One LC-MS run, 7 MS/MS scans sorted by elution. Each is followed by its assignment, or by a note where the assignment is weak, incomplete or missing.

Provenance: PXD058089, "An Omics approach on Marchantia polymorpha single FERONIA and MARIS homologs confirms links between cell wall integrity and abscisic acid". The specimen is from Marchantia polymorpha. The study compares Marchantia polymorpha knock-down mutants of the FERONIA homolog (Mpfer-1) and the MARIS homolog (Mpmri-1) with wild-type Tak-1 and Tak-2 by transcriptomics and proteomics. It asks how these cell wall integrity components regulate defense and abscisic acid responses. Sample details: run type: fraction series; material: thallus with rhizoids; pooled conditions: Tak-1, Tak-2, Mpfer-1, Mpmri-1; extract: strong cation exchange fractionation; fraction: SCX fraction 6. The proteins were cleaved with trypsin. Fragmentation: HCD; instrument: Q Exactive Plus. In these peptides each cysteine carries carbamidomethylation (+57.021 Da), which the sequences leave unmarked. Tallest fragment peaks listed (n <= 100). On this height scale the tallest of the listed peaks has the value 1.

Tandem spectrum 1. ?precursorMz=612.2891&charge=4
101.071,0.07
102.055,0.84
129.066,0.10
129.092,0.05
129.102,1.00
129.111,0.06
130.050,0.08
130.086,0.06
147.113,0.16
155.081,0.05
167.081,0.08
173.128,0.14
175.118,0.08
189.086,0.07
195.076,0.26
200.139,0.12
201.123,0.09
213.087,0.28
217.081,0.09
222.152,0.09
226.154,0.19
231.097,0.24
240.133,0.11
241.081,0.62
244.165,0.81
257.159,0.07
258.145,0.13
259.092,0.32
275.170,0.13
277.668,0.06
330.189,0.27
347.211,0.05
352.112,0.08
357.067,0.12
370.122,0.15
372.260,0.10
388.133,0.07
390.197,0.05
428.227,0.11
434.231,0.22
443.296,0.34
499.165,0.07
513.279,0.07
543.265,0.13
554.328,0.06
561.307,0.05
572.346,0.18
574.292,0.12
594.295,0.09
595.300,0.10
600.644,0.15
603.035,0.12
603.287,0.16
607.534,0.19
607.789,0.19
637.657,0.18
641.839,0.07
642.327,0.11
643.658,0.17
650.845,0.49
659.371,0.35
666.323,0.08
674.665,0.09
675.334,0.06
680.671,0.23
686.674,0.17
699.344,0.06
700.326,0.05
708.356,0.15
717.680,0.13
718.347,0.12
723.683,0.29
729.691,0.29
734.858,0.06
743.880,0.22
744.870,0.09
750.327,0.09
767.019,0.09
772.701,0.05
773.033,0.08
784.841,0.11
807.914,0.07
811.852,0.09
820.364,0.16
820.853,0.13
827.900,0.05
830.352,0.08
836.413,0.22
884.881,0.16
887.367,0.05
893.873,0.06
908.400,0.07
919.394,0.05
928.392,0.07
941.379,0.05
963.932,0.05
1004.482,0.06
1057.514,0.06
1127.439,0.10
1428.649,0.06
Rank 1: EEEEEKGQADVRGEAESEAKPK as its M+1 isotope
Certainty: very high
Annotated peaks: 101.071 is imm. Q, 102.055 is a1, 129.102 is y1-H2O, 130.086 is y1-NH3, 147.113 is y1, 189.086 is int. ES-CO, 200.139 is int. AK, 217.081 is int. ES, 222.152 is y4(2+), 226.154 is y2-H2O, 231.097 is a2, 240.133 is int. EK-H2O, 241.081 is b2-H2O, 244.165 is y2, 258.145 is int. EK, 259.092 is b2, 277.668 is y5-H2O(2+), 330.189 is y6(2+), 370.122 is b3-H2O, 372.260 is y3, 388.133 is b3, 428.227 is int. DVRG, 434.231 is y12(3+), 443.296 is y4, 499.165 is b4-H2O, 554.328 is y5-H2O, 572.346 is y5, 600.644 is y17(3+), 607.534 is prec-H2O(4+), 607.789 is prec-NH3(4+), 641.839 is y12-H2O(2+), 642.327 is y12-NH3(2+), 643.658 is y18(3+), 650.845 is y12(2+), 659.371 is y6, 686.674 is y19(3+), 699.344 is y13-H2O(2+), 708.356 is y13(2+), 729.691 is y20(3+), 743.880 is y14(2+), 767.019 is b21(3+), 772.701 is y21(3+), 773.033 is y21(3+) isotope, 784.841 is b14-H2O(2+), 807.914 is y15(2+), 820.364 is b15-H2O(2+), 820.853 is b15-NH3(2+), 827.900 is y16-NH3(2+), 836.413 is y16(2+), 884.881 is b16-H2O(2+), 928.392 is b17-H2O(2+), 941.379 is b8-H2O, 1127.439 is b10-H2O

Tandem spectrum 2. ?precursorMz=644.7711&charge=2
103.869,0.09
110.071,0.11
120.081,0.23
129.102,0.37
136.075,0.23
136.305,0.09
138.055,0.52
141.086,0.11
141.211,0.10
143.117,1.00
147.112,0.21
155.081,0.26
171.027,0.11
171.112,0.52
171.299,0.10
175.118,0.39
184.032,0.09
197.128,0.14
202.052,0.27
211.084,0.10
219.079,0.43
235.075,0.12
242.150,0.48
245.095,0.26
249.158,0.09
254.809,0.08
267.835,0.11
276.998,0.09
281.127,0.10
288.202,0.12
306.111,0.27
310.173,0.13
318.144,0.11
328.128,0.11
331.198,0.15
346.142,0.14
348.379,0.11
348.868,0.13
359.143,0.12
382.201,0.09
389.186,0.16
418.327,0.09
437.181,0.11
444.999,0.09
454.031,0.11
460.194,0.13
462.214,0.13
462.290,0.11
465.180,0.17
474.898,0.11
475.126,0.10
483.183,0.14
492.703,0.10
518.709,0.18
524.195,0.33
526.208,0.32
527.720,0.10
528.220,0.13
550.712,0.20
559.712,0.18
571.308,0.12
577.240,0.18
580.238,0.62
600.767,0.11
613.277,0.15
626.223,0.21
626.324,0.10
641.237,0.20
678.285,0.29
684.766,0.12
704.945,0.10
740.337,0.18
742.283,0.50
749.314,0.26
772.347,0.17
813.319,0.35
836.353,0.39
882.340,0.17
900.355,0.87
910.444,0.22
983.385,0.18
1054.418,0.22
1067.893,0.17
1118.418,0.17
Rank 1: AVAM[Oxidation]SATDGM[Dioxidation]MR
Certainty: low
Next best: AVAM[Oxidation]SATDGMM[Dioxidation]R (low)
Too few site-determining ions to place the modification firmly.
Annotated peaks under the best match: 143.117 is a2, 171.112 is b2, 175.118 is y1, 242.150 is b3, 306.111 is int. AM[Oxidation]S, 318.144 is int. VAM[Oxidation], 389.186 is b4, 524.195 is y9(2+), 526.208 is y4, 527.720 is y10-CH4SO(2+), 528.220 is y10-CH4SO(2+) isotope, 550.712 is y10-H2O(2+), 559.712 is y10(2+), 641.237 is y5, 742.283 is y6, 813.319 is y7, 882.340 is y8-H2O, 900.355 is y8, 983.385 is b10, 1054.418 is y10-CH4SO, 1118.418 is y10

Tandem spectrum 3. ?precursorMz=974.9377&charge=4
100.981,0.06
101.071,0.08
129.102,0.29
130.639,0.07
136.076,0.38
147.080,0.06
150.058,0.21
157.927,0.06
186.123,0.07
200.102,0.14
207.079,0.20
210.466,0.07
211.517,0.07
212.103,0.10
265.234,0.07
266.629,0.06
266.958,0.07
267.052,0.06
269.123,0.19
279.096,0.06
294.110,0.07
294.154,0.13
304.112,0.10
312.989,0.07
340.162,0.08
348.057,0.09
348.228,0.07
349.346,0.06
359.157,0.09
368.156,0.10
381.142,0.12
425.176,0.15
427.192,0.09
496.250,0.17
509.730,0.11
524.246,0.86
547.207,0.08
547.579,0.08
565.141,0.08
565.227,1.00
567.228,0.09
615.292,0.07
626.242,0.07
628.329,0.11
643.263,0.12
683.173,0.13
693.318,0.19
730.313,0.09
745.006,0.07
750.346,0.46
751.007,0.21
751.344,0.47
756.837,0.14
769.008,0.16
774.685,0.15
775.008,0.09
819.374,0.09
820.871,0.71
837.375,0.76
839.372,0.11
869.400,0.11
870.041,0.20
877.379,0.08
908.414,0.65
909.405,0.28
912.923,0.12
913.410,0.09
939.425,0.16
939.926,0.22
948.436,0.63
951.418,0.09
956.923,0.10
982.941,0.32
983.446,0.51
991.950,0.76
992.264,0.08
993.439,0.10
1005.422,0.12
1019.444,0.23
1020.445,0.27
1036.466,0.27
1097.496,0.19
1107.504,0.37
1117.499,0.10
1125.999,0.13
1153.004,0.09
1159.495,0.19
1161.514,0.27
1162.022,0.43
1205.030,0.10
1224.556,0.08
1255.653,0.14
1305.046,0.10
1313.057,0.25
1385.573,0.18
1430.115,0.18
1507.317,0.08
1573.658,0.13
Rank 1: TEHGVPSQDAHPQQQPSASPNGASTDYAQASGKPSSSGM as its M+2 isotope
Certainty: very high
Annotated peaks: 101.071 is imm. Q, 136.076 is imm. Y, 150.058 is y1, 186.123 is int. GK, 200.102 is int. AQ, 207.079 is y2, 212.103 is int. PN, 269.123 is int. PNG, 279.096 is int. DY, 294.110 is y3, 294.154 is int. HGV, 304.112 is int. STD, 340.162 is a3, 359.157 is int. PSSS, 368.156 is b3, 381.142 is y4, 425.176 is b4, 427.192 is int. PNGAS, 496.250 is a5, 509.730 is y11-H2O(2+), 524.246 is b5, 547.579 is b15(3+), 565.227 is y6, 693.318 is y7, 750.346 is y8, 751.007 is b22(3+), 751.344 is b22(3+) isotope, 756.837 is b14(2+), 774.685 is b23(3+), 819.374 is b8-NH3, 820.871 is b15(2+), 837.375 is y9, 869.400 is b16(2+), 908.414 is y10, 912.923 is b17(2+), 939.425 is b18-H2O(2+), 939.926 is b18-NH3(2+), 948.436 is b18(2+), 951.418 is b9, 956.923 is y20(2+), 982.941 is b19-H2O(2+), 983.446 is b19-NH3(2+), 991.950 is b19(2+), 1005.422 is b10-NH3, 1019.444 is y11-NH3, 1020.445 is y31(3+), 1036.466 is y11, 1097.496 is b21(2+), 1107.504 is y12, 1117.499 is b22-NH3(2+), 1125.999 is b22(2+), 1153.004 is b23-NH3(2+), 1159.495 is b11, 1161.514 is b23(2+), 1162.022 is b23(2+) isotope, 1205.030 is b24(2+), 1313.057 is b26(2+), 1385.573 is y14, 1430.115 is b28(2+), 1573.658 is y16

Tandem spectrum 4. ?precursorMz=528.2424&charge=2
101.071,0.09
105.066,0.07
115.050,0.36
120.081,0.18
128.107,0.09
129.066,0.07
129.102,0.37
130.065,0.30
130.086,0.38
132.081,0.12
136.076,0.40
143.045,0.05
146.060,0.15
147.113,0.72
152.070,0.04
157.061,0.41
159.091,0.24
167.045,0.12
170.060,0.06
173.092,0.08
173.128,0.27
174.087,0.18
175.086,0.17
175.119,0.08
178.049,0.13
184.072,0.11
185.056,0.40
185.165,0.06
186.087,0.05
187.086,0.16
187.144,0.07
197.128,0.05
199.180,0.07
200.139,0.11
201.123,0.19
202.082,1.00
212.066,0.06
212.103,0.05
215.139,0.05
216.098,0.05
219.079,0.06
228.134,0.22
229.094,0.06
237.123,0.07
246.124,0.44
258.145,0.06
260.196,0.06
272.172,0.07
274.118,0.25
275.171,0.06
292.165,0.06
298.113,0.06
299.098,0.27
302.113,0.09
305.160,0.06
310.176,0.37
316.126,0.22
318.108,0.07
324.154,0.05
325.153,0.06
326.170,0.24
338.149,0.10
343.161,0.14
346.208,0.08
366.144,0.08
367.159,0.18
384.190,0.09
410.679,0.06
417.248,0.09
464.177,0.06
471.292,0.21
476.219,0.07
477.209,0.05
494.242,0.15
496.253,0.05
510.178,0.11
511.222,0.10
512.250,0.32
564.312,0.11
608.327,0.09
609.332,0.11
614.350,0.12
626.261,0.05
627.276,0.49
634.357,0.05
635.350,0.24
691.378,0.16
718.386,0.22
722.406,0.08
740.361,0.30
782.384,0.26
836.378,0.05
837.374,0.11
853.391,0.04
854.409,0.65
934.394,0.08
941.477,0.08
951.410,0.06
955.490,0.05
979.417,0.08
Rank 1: SNNLDW[Oxidation]YK
Certainty: moderate
Annotated peaks: 129.102 is y1-H2O, 130.086 is y1-NH3, 136.076 is imm. Y, 147.113 is y1, 159.091 is imm. W, 174.087 is a2, 184.072 is b2-H2O, 185.056 is b2-NH3, 200.139 is int. NL-CO, 202.082 is b2, 228.134 is int. NL, 229.094 is int. NN, 292.165 is y2-H2O, 298.113 is b3-H2O, 299.098 is b3-NH3, 310.176 is y2, 316.126 is b3, 318.108 is int. DW[Oxidation], 338.149 is int. W[Oxidation]Y-CO, 343.161 is int. NLD, 366.144 is int. W[Oxidation]Y, 494.242 is y3-H2O, 512.250 is y3, 627.276 is y4, 740.361 is y5, 837.374 is y6-NH3, 854.409 is y6

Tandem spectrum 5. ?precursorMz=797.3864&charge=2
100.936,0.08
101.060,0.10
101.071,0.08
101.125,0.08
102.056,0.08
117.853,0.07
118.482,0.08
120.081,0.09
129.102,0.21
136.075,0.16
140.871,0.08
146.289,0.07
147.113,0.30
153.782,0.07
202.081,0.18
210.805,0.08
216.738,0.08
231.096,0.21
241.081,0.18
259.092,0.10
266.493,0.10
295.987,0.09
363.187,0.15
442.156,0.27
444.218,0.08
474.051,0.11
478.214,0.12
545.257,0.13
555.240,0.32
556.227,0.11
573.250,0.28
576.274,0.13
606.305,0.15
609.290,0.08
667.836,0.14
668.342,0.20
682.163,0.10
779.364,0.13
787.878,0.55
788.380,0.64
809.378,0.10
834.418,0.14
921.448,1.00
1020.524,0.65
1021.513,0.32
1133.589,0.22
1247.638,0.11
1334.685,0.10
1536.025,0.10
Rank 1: EESNLVSDLKDSEK as its M+1 isotope
Certainty: very high
Annotated peaks: 102.056 is a1, 129.102 is y1-H2O, 147.113 is y1, 202.081 is int. SN, 231.096 is a2, 241.081 is b2-H2O, 259.092 is b2, 363.187 is y3, 442.156 is b4-H2O, 478.214 is y4, 545.257 is a5, 555.240 is b5-H2O, 556.227 is b5-NH3, 573.250 is b5, 606.305 is y5, 667.836 is y12(2+), 668.342 is y12(2+) isotope, 787.878 is prec-H2O(2+), 788.380 is prec-NH3(2+), 834.418 is y7, 921.448 is y8, 1020.524 is y9, 1133.589 is y10, 1247.638 is y11, 1334.685 is y12

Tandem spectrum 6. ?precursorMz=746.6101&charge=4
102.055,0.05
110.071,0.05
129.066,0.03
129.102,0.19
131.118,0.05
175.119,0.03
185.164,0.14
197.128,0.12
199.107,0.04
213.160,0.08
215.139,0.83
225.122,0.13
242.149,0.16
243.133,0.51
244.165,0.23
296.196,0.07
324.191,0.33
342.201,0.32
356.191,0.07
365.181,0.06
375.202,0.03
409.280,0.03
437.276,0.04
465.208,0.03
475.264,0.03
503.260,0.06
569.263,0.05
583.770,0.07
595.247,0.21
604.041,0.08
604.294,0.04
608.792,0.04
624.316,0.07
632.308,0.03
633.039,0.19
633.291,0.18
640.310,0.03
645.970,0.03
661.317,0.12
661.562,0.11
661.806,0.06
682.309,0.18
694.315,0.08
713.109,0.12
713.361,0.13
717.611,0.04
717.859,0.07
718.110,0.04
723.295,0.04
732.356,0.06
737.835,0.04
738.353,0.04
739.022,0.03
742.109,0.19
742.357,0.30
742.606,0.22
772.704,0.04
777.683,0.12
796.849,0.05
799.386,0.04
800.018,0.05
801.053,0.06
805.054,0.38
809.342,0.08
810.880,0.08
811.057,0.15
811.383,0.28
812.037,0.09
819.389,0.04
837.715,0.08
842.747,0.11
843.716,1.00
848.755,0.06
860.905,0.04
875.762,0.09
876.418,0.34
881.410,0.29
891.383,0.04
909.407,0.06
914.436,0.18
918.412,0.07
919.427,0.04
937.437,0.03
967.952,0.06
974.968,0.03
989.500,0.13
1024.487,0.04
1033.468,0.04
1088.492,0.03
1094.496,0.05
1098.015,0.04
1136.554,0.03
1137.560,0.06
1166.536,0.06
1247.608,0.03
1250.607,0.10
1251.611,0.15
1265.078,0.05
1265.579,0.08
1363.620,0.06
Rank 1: EIVLPTHEEESVKEPEAEKDVPSS[Phospho]PK
Certainty: moderate
Next best: EIVLPTHEEESVKEPEAEKDVPS[Phospho]SPK (very low)
Too few site-determining ions to place the modification firmly.
Annotated peaks under the best match: 102.055 is a1, 110.071 is imm. H, 129.102 is y1-H2O, 185.164 is int. IV-CO, 197.128 is int. VP, 199.107 is int. PT, 213.160 is int. IV, 215.139 is a2, 225.122 is b2-H2O, 243.133 is b2, 244.165 is y2, 324.191 is b3-H2O, 342.201 is b3, 437.276 is b4-H2O, 465.208 is int. PTHE, 569.263 is y10(2+), 595.247 is y5, 645.970 is y17(3+), 682.309 is y12(2+), 694.315 is y6, 723.295 is int. PTHEEE, 742.109 is prec-H2O(4+), 742.357 is prec-NH3(4+), 742.606 is prec-NH3(4+) isotope, 777.683 is y20(3+), 809.342 is y7, 810.880 is y14(2+), 843.716 is y22(3+), 881.410 is y23(3+), 914.436 is y24(3+), 919.427 is y8-H2O, 937.437 is y8, 1088.492 is y19-H2O(2+), 1136.554 is b20-H2O(2+), 1265.078 is y22(2+), 1265.579 is y22(2+) isotope, 1363.620 is y12

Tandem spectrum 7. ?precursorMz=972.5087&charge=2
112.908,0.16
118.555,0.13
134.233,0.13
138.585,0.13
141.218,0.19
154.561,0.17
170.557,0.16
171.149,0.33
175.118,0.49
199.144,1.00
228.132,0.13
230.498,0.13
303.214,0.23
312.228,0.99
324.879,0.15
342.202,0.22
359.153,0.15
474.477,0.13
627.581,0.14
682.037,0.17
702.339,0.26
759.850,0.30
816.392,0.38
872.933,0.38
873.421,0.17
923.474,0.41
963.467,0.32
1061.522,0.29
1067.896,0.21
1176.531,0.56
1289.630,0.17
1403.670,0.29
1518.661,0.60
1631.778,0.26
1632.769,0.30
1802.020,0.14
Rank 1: VVIIDNLDNSEEEAVKR as its M+1 isotope
Certainty: very high
Annotated peaks: 171.149 is a2, 175.118 is y1, 199.144 is b2, 228.132 is int. NL, 303.214 is y2, 312.228 is b3, 342.202 is int. IID, 702.339 is y12(2+), 759.850 is y13(2+), 816.392 is y14(2+), 872.933 is y15(2+), 1061.522 is y9, 1176.531 is y10, 1289.630 is y11, 1403.670 is y12, 1631.778 is y14, 1632.769 is y14 isotope